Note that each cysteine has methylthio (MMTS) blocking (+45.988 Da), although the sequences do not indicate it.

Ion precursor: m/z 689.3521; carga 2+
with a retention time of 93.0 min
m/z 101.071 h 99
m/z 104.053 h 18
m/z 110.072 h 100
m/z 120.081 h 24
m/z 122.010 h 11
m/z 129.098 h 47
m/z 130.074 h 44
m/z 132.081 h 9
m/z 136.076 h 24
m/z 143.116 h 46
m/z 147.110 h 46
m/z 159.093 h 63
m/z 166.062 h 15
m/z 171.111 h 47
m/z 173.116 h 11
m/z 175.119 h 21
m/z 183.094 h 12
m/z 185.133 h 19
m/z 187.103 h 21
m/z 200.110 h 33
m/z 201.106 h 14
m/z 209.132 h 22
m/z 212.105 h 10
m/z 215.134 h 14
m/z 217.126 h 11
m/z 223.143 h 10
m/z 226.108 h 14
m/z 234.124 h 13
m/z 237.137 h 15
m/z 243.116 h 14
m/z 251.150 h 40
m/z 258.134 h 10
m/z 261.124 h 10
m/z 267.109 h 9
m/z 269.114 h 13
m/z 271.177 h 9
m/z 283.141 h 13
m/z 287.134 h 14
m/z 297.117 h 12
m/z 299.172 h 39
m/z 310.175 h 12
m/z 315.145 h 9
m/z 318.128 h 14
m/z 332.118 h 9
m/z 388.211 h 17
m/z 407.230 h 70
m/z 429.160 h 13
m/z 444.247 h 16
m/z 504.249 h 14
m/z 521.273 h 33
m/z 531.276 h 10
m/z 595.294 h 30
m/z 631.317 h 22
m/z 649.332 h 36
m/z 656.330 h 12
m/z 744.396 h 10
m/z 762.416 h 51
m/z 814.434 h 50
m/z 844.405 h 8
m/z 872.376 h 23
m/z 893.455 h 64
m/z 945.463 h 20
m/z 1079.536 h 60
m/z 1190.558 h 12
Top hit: VAQWMIQNPYK (99%)
PTMs: none
Precursor error: -1.0 ppm
Cleavages seen: 9 of 10
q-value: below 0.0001
Protein's organism: Gallus gallus
Measured neutral mass: 1376.690 Da
Identified fragments: 101.071 [imm(Q)], 407.230 [y3], 893.455 [y7], 159.093 [imm(W)], 1079.536 [y8], 762.416 [y6], 171.111 [b2], 147.110 [y1], 143.116 [a2], 299.172 [b3], 649.332 [y5], 521.273 [y4], 136.076 [imm(Y)], 104.053 [imm(M)], 504.249 [y4-NH3], 318.128 [WM internal], 310.175 [y2], 1190.558 [y9-NH3], 212.105 [NP internal], 261.124 [PY internal], 315.145 [QW internal], 271.177 [a3]

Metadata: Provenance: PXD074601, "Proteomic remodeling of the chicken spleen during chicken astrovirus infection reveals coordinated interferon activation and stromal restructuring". Origin (species): Gallus gallus. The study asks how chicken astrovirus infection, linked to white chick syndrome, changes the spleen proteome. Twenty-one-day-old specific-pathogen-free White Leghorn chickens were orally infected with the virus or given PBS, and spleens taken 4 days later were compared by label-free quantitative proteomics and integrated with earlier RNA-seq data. The sample was digested using trypsin. The mass spectrometer used for acquisition was Q Exactive.